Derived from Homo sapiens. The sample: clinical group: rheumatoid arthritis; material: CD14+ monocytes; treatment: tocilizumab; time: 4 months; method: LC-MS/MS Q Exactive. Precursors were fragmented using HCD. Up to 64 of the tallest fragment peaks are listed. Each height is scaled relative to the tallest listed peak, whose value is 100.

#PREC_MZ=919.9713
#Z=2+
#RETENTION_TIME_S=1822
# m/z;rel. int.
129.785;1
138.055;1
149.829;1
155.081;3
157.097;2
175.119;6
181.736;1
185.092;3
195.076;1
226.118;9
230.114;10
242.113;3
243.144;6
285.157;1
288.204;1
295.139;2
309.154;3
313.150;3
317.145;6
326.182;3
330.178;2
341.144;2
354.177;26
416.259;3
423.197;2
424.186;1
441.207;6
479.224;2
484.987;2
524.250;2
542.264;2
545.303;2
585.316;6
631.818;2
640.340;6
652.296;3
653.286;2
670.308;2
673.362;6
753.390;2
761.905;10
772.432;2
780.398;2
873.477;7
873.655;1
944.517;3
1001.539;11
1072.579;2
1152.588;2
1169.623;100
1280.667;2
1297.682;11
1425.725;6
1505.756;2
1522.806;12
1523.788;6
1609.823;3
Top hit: TQSPGAQPAGATVQEQLR
P(correct): 99%
PTMs: none
Elemental formula: C76H127N25O28
Theoretical neutral mass: 1837.9282 Da
Source protein: 5'-3' exonuclease PLD4 (PLD4, Q96BZ4)
Position in protein: 461-478
Taxon: Homo sapiens
Observed mass: 1837.928 Da
Fragment annotation: 175.119 = y1 +R | 288.204 = y2 +L | 416.259 = y3 +Q | 545.303 = y4 +E | 673.362 = y5 +Q | 772.432 = y6 +V | 873.477 = y7 +T | 944.517 = y8 +A | 1001.539 = y9 +G | 1072.579 = y10 +A | 1169.623 = y11 +P | 585.316 = y11++ | 1297.682 = y12 +Q | 1425.725 = y14 +GA | 1522.806 = y15 +P | 761.905 = y15++ | 1609.823 = y16 +S | 230.114 = b2 +TQ | 317.145 = b3 +S | 542.264 = b6 +PGA | 670.308 = b7 +Q | 1152.588 = y11-NH3 | 1280.667 = y12-NH3 | 640.340 = y12-H2O++ | 1505.756 = y15-NH3 | 753.390 = y15-NH3++ | 524.250 = b6-H2O | 652.296 = b7-H2O | 653.286 = b7-NH3 | 155.081 = PG internal | 157.097 = SP-CO internal | 185.092 = SP internal | 226.118 = QP internal | 242.113 = SPG internal | 295.139 = QSP-H2O internal | 313.150 = QSP internal | 354.177 = PGAQ internal